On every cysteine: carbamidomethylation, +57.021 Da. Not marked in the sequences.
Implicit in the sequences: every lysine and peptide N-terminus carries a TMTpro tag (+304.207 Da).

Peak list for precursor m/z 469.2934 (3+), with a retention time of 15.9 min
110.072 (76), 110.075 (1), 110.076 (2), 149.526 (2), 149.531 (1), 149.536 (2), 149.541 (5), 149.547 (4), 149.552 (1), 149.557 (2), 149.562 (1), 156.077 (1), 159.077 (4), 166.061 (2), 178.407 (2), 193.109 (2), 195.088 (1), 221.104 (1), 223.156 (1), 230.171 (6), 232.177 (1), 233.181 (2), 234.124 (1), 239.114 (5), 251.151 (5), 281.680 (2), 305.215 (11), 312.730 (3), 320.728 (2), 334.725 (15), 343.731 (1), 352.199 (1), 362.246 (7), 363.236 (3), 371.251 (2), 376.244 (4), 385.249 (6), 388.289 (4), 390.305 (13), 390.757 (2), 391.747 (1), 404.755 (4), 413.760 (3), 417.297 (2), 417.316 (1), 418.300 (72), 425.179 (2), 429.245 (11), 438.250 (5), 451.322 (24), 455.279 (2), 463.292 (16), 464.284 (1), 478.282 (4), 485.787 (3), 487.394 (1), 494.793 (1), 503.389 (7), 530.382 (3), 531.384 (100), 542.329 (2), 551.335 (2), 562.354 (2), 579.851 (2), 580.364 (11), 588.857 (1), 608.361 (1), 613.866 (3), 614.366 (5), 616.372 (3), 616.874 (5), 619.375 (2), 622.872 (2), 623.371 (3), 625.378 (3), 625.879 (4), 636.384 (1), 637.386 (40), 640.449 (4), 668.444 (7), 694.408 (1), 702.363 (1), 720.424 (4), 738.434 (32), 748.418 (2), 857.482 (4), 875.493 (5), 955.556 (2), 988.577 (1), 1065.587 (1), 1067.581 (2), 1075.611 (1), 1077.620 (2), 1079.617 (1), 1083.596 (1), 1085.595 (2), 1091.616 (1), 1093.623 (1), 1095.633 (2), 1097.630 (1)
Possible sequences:
1. LIHTGEK | tentative, 40%
2. IIHTGEK | tentative, 40%
3. ILHTGEK | doubtful, 5%
4. LLHTGEK | doubtful, 5%
Mass alone cannot separate the I and L versions.
Neutral mass: 1404.858 Da
Peaks accounted for for the leading candidate: 110.072 immonium H | 159.077 internal TG | 221.104 internal HT-H2O | 223.156 internal IH-CO | 239.114 internal HT | 251.151 internal IH | 281.680 y2-H2O 2+ | 305.215 tag ion | 334.725 b3 2+ | 352.199 internal IHT | 376.244 b4-H2O 2+ | 385.249 b4 2+ | 390.305 a1 | 404.755 b5-H2O 2+ | 413.760 b5 2+ | 418.300 b1 | 425.179 internal HTGE | 429.245 y5-H2O 2+ | 438.250 y5 2+ | 451.322 y1 | 463.292 prec-H2O 3+ | 478.282 b6 2+ | 485.787 y6-H2O 2+ | 494.793 y6 2+ | 503.389 a2 | 531.384 b2 | 562.354 y2-H2O | 580.364 y2 | 619.375 y3-H2O | 637.386 y3 | 640.449 a3 | 668.444 b3 | 720.424 y4-H2O | 738.434 y4 | 857.482 y5-H2O | 875.493 y5 | 955.556 b6 | 988.577 y6

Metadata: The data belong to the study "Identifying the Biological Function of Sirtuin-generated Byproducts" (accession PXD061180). Species: Homo sapiens. Sample details: strain: HCT116; material: cell lysate; extract: soluble fraction after 48-58 °C heat gradient; multiplexed treatments: water control, O-acetyl-ADP-ribose, ADP-ribose, nicotinamide, NAD, AMP (1 mM each). Digestion protease: trypsin. Mass spectrometer: Orbitrap Fusion Lumos. Fragmentation method: HCD.